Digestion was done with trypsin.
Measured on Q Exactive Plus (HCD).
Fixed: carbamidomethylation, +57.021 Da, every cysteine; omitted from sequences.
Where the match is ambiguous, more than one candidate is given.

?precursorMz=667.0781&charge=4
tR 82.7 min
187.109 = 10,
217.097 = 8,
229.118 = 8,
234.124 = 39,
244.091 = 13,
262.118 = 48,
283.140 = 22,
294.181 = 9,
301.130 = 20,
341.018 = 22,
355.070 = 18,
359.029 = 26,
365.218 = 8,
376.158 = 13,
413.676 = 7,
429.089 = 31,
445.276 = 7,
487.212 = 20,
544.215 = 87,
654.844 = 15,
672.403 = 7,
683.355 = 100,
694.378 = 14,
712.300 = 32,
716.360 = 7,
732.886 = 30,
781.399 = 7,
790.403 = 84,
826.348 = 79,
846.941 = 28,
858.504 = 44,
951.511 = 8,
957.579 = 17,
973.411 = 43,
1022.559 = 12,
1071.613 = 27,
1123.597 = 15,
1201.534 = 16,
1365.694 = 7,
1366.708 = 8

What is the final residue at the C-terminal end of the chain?
K (lysine).

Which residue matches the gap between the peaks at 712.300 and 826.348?
The two peaks differ by 114.048; this matches asparagine (N), residue mass 114.043.

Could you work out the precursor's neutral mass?
2664.283 Da, from (m/z − 1.00728) × 4.

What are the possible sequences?
HYGGEPANFLDVGGGATAEKVTEAFK
P(correct): 0.99

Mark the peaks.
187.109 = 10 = ?,
217.097 = 8 = ?,
229.118 = 8 = internal LD,
234.124 = 39 = internal NF-CO,
244.091 = 13 = internal GGE,
262.118 = 48 = internal NF,
283.140 = 22 = internal PAN,
294.181 = 9 = y2,
301.130 = 20 = b2,
341.018 = 22 = ?,
355.070 = 18 = ?,
359.029 = 26 = ?,
365.218 = 8 = y3,
376.158 = 13 = ?,
413.676 = 7 = b8^2,
429.089 = 31 = ?,
445.276 = 7 = ?,
487.212 = 20 = b9^2,
544.215 = 87 = b5,
654.844 = 15 = y13^2,
672.403 = 7 = ?,
683.355 = 100 = y14^2,
694.378 = 14 = y6,
712.300 = 32 = b7,
716.360 = 7 = ?,
732.886 = 30 = y15^2,
781.399 = 7 = y16-H2O^2,
790.403 = 84 = y16^2,
826.348 = 79 = b8,
846.941 = 28 = y17^2,
858.504 = 44 = ?,
951.511 = 8 = y8,
957.579 = 17 = ?,
973.411 = 43 = b9,
1022.559 = 12 = y9,
1071.613 = 27 = ?,
1123.597 = 15 = y10,
1201.534 = 16 = b11,
1365.694 = 7 = y14,
1366.708 = 8 = y14 isotope